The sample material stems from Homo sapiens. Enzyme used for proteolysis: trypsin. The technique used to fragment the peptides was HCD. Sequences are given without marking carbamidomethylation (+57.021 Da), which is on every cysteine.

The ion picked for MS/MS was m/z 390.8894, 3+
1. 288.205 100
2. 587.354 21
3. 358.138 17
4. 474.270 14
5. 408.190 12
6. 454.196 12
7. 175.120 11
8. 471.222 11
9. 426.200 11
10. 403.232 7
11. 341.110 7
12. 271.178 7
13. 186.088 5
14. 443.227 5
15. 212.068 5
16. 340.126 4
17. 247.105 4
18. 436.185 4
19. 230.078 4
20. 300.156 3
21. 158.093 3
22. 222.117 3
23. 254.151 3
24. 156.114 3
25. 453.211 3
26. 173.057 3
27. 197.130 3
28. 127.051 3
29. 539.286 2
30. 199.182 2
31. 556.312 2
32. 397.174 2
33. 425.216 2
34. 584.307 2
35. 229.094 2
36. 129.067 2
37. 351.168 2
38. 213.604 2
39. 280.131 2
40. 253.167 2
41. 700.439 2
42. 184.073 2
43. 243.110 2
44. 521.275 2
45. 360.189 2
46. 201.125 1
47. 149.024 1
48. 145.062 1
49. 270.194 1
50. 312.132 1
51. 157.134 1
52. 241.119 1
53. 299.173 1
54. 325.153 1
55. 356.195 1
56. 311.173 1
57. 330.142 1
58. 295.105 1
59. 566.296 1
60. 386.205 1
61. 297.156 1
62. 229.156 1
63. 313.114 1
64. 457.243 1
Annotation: a2+ at 145.06 | y1-NH3+ at 158.09 | b2+ at 173.06 | y1+ at 175.12 | internal-GQ at 186.09 | b3-H2O+ at 212.07 | b3+ at 230.08 | internal-GGQ at 243.11 | y2-H2O+ at 270.19 | y2-NH3+ at 271.18 | y2+ at 288.21 | internal-GQI at 299.17 | internal-IAD at 300.16 | a4+ at 330.14 | b4-H2O+ at 340.13 | b4-NH3+ at 341.11 | internal-GGQI at 356.20 | b4+ at 358.14 | y3-NH3+ at 386.21 | y3+ at 403.23 | a5+ at 443.23 | b5-H2O+ at 453.21 | b5-NH3+ at 454.20 | y4-NH3+ at 457.24 | b5+ at 471.22 | y4+ at 474.27 | a6+ at 556.31 | b6-H2O+ at 566.30 | b6+ at 584.31 | y5+ at 587.35 | y6+ at 700.44
What it could be:
  N[Deamidated]GGQILIADLR: 98%
Theoretical neutral mass: 1169.6404 Da
Share of listed intensity explained: 76%
From protein: Protein SEC13 homolog (SEC13, P55735)
Organism: Homo sapiens